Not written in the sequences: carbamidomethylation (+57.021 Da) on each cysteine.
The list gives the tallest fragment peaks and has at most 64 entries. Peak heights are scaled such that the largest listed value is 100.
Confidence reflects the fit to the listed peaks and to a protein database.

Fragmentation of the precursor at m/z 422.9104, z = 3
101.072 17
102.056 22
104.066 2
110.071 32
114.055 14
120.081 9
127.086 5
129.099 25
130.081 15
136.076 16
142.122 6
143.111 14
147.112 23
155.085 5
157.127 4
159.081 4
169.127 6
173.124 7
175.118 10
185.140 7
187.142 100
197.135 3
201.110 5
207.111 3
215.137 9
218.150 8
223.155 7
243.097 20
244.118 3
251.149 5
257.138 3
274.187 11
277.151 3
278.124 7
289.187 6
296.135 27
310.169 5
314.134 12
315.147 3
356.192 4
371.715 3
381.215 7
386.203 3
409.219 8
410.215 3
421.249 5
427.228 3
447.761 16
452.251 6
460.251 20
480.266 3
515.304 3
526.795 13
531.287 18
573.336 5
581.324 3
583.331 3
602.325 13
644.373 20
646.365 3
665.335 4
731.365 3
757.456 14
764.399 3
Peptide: TISAHIAANVAAK - 99%
PTMs: none
Chemical formula: C55H95N17O17
Error: +0.1 ppm
Matched intensity: 44%
Bonds covered: 8 of 12
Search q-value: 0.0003
Neutral mass: 1265.709 Da
Order not fixed by the main ion series: T1-I2, S3-A4, A8-V10
Peak annotations:
* 110.071 = imm. H
* 147.112 = y1
* 187.142 = a2
* 215.137 = b2
* 218.150 = y2
* 278.124 = internal SAH-H2O
* 289.187 = y3
* 296.135 = internal SAH
* 356.192 = internal AANV
* 409.219 = internal ISAH
* 447.761 = y9 2+
* 526.795 = y11 2+
* 573.336 = y6
* 644.373 = y7
* 757.456 = y8

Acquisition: Biological source: Musa AAB Group. Recorded for this sample: material: fruit pulp; extract: phenol extraction, ammonium acetate precipitation, tryptic digest. Protease for the digest: trypsin. The instrument used was Q Exactive.